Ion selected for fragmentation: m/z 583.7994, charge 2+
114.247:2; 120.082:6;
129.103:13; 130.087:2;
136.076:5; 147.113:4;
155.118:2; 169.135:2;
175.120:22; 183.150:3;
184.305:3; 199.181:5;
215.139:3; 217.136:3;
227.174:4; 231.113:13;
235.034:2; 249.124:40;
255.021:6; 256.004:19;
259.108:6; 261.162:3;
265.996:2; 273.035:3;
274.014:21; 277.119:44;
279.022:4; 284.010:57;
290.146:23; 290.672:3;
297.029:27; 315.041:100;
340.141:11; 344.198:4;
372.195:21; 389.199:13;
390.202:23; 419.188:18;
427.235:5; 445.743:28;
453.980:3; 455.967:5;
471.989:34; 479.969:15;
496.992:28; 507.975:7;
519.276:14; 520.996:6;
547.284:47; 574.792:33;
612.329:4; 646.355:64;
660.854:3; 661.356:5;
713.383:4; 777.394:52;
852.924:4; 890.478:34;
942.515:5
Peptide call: EFLMVKEDR
How sure: 0.99
Elemental formula: C51H83N13O16S
Calculated monoisotopic mass: 1165.5801 Da
Precursor error: +3.5 ppm
Bonds covered: 8 of 8
Protein: Orofacial cleft 1 candidate gene 1 protein (OFCC1, Q8IZS5)
Protein positions: 23-31
Organism: Homo sapiens
Observed mass: 1165.584 Da
Residues whose order the peaks leave open: none
Fragment ions:
175.120,y1
290.146,y2
419.188,y3
547.284,y4
646.355,y5
777.394,y6
389.199,y6++
890.478,y7
445.743,y7++
519.276,y8++
277.119,b2
390.202,b3
259.108,b2-H2O
372.195,b3-H2O
249.124,a2
574.792,parent-H2O++
261.162,FL internal
120.082,F immonium

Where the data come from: The sample comes from Homo sapiens. The experiment used HCD for fragmentation.